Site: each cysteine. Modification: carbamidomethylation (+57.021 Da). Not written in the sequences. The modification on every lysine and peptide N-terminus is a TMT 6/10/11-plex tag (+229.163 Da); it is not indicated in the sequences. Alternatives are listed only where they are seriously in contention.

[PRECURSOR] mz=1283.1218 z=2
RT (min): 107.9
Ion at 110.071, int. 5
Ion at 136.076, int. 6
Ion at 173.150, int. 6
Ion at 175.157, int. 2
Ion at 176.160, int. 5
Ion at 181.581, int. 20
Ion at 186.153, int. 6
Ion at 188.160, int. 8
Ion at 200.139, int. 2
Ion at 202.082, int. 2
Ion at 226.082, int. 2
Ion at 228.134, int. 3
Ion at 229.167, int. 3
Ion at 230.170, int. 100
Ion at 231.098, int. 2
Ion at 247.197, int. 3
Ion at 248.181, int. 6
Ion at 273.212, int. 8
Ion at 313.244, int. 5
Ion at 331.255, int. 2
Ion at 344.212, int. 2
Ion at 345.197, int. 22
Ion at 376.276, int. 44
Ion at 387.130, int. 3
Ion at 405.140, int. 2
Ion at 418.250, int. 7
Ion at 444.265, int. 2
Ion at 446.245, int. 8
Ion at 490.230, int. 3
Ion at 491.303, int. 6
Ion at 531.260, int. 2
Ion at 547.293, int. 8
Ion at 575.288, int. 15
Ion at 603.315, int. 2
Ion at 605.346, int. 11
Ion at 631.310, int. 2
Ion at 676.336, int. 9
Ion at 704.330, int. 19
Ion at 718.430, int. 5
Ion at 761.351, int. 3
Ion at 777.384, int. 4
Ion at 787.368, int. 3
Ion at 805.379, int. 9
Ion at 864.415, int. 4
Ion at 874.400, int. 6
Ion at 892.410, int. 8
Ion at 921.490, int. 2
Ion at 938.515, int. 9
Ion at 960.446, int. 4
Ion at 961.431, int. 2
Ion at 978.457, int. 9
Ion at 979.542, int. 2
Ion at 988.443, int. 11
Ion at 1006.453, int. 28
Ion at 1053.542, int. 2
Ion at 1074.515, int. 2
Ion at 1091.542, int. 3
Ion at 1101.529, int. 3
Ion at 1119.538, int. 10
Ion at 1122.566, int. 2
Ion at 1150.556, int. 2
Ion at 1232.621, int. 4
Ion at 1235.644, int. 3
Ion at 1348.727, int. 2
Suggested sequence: DTEETSNIILS[+79.9663]DGYINDK
How sure: near certain
Theoretical neutral mass: 2564.2301 Da; Protein's organism: Plasmodium falciparum; Order taken from the database: L10-S11, G13-Y14
Assignments:
376.28 y1
491.30 y2
605.35 y3
718.43 y4
938.52 y6
1053.54 y7
345.20 b1
446.25 b2
575.29 b3
704.33 b4
805.38 b5
892.41 b6
1006.45 b7
1119.54 b8
1232.62 b9
921.49 y6-17
1122.57 y8-98
1235.64 y9-98
1348.73 y10-98
787.37 b5-18
874.40 b6-18
988.44 b7-18
1101.53 b8-18
418.25 a2
547.29 a3
676.34 a4
777.38 a5
864.42 a6
978.46 a7
1091.54 a8
200.14 internal NI-28
202.08 internal SN
228.13 internal NI
231.10 internal TE
136.08 Imm-Y
230.17 cleaved tag

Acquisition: The biological material was derived from Plasmodium falciparum 3D7. Experimental condition: strain: 3D7 DiCre PP7-HA:loxP; material: schizonts (saponin-lysed parasite pellet); medium: RPMI 1640 with Albumax II in human erythrocytes; extract: SMOAC phosphopeptide enrichment, basic reversed-phase fractionation; tmt channels: vehicle (DMSO) vs rapamycin-induced PP7 disruption, 5 each; fraction: fraction 4. Digested with trypsin. Instrument and fragmentation method: Orbitrap Eclipse, HCD.